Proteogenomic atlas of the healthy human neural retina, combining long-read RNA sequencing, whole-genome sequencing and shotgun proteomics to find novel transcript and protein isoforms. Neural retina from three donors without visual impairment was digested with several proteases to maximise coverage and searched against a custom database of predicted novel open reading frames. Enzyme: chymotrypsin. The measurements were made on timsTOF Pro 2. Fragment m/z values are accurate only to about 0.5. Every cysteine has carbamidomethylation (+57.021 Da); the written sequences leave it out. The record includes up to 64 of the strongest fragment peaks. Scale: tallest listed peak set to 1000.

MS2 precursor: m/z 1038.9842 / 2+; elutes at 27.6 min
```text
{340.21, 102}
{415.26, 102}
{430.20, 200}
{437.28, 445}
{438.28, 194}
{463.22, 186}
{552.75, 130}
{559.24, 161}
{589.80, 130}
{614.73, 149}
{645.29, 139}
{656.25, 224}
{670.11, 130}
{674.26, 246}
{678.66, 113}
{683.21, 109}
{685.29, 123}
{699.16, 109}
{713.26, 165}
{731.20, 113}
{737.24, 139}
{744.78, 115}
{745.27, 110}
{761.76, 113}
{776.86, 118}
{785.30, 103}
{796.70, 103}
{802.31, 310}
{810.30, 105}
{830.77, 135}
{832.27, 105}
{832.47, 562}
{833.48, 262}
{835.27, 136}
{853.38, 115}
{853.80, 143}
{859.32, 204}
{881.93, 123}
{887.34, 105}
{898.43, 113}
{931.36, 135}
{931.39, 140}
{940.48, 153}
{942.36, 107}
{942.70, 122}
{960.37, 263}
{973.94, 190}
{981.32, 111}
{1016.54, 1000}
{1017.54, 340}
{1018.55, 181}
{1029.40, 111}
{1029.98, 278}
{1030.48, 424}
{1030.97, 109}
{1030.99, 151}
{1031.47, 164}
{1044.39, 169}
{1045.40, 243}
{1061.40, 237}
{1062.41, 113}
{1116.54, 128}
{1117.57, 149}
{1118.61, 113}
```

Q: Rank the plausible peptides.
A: EWNEDGAGTTPSPGLQPAHL
Assignment confidence: 0.99

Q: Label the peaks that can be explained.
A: 340.21 = y3, 430.20 = b3, 437.28 = y4, 559.24 = b4, 656.25 = b5-H2O, 674.26 = b5, 713.26 = b6-H2O, 731.20 = b6, 785.30 = b7-NH3, 802.31 = b7, 832.47 = y8, 833.48 = y8 13C, 859.32 = b8, 942.36 = b9-H2O, 960.37 = b9, 1016.54 = y10, 1017.54 = y10 13C, 1030.48 = p-H2O 2+, 1044.39 = b10-NH3, 1061.40 = b10, 1062.41 = b10 13C, 1117.57 = y11, 1118.61 = y11 13C

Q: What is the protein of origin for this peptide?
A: Pigment epithelium-derived factor (SERPINF1, P36955), residues 363 to 382.